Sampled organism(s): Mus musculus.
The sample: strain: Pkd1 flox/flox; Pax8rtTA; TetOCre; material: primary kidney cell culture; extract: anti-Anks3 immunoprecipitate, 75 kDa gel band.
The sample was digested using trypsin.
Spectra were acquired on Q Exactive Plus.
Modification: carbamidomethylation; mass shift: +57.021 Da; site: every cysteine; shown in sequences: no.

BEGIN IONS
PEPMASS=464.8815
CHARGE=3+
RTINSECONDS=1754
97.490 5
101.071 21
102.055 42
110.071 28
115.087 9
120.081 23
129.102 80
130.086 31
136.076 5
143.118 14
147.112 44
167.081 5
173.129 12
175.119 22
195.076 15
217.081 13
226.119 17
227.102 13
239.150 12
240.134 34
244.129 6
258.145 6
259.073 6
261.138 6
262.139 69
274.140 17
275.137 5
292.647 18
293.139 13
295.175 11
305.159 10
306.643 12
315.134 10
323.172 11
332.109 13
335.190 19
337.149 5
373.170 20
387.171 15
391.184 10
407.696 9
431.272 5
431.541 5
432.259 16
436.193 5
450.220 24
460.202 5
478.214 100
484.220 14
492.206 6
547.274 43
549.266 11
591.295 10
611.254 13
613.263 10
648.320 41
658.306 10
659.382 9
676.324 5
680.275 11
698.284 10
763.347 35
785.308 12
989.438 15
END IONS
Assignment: QKM(ox)PEDGLSEDK
Estimated probability: 99%
Formula: C56H93N15O24S
Calculated mass: 1391.6239 Da
Intensity explained: 61%
Protein: Caldesmon 1 (Cald1, E9QA15)
Residues: 596-607
Species: Mus musculus
Neutral mass: 1391.623 Da
Assigned peaks: 147.112 [y1], 262.139 [y2], 391.184 [y3], 478.214 [y4], 591.295 [y5], 648.320 [y6], 763.347 [y7], 989.438 [y9], 129.102 [y1-H2O], 130.086 [y1-NH3], 244.129 [y2-H2O], 373.170 [y3-H2O], 460.202 [y4-H2O], 239.150 [b2-H2O], 240.134 [b2-NH3], 120.081 [b2-H2O 2+], 387.171 [b3-NH3], 484.220 [b4-NH3], 613.263 [b5-NH3], 306.643 [b5-H2O 2+], 785.308 [b7-NH3], 101.071 [a1], 217.081 [int(SE)], 227.102 [int(PE)], 258.145 [int(GLS)], 332.109 [int(SED)], 102.055 [immonium E]